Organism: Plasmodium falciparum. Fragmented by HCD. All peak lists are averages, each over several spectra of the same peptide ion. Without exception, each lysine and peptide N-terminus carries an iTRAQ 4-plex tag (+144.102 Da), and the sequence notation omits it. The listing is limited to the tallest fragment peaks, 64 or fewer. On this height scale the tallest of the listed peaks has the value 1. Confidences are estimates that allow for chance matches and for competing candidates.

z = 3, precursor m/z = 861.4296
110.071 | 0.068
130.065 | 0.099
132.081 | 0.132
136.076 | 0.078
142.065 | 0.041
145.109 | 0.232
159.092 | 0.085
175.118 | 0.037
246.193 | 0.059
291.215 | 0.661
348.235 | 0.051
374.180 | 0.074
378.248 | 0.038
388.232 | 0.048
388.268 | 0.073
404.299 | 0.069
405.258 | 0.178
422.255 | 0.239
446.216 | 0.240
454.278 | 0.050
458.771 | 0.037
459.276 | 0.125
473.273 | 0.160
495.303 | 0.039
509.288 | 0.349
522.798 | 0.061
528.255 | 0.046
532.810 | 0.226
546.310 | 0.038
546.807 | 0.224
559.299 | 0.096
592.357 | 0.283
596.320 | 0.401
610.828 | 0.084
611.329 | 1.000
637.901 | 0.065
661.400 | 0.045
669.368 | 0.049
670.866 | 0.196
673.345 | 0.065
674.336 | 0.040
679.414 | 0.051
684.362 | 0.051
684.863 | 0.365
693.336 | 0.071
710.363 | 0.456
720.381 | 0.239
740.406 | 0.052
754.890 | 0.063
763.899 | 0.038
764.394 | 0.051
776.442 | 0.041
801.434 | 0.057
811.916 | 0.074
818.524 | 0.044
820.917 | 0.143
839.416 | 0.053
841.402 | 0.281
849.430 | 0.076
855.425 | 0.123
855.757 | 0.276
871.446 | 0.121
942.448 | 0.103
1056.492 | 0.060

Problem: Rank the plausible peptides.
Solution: WDLNKFEFASNTMNSSMK
How sure: 0.99

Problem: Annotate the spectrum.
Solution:
145.109: whole tag
159.092: W immonium
291.215: y1
422.255: y2
446.216: b2
473.273: b5(2+)
509.288: y3
546.807: b6(2+)
559.299: b3
596.320: y4
611.329: b7(2+)
673.345: b4
684.863: b8(2+)
693.336: y5-NH3
710.363: y5
720.381: b9(2+)
754.890: b10-H2O(2+)
763.899: b10(2+)
764.394: b10(2+) M+1
811.916: b11-H2O(2+)
820.917: b11(2+)
841.402: y6
855.425: parent-H2O(3+)
855.757: parent-NH3(3+)
871.446: b12(2+)
942.448: y7
1056.492: y8